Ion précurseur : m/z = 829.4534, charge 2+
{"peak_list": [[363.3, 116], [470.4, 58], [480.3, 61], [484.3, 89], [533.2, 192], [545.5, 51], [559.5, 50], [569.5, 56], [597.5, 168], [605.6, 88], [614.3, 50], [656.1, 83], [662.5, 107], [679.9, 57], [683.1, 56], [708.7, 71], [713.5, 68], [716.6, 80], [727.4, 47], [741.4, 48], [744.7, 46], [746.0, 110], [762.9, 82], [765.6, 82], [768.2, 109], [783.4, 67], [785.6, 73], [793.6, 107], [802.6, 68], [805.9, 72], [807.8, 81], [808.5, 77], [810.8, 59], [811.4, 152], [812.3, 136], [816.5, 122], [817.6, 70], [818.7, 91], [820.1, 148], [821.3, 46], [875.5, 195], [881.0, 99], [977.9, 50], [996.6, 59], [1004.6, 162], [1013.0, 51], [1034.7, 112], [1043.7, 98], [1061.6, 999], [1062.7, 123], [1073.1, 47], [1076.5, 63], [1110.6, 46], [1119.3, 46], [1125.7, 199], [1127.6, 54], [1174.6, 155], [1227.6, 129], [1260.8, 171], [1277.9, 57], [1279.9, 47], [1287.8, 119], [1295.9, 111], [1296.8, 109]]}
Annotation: 363.3 -> y3, 484.3 -> b5, 533.2 -> y5, 569.5 -> a6, 597.5 -> b6, 662.5 -> y6, 765.6 -> b8-H2O, 783.4 -> b8, 875.5 -> y8, 996.6 -> b10, 1004.6 -> y9, 1043.7 -> y10-H2O, 1061.6 -> y10, 1062.7 -> y10 isotope, 1125.7 -> b11, 1174.6 -> y11, 1277.9 -> b13-H2O, 1287.8 -> y12, 1295.9 -> b13, 1296.8 -> b13 isotope
Proposed peptide: VTAVLLGENVEGLTDK (prob. 99%)
Molecular formula: C72H124N18O26; Calculated mass: 1656.8934 Da; Explained intensity: 49%; Bond coverage: 8 of 15; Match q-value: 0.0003; Order not shown by the fragments: V1-V4, N9-V10, G12-L13, T14-K16

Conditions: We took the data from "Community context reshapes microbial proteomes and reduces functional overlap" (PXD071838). The proteins had been digested by trypsin. Fragmented using CID. Expect fragment mass errors of up to 0.5 m/z.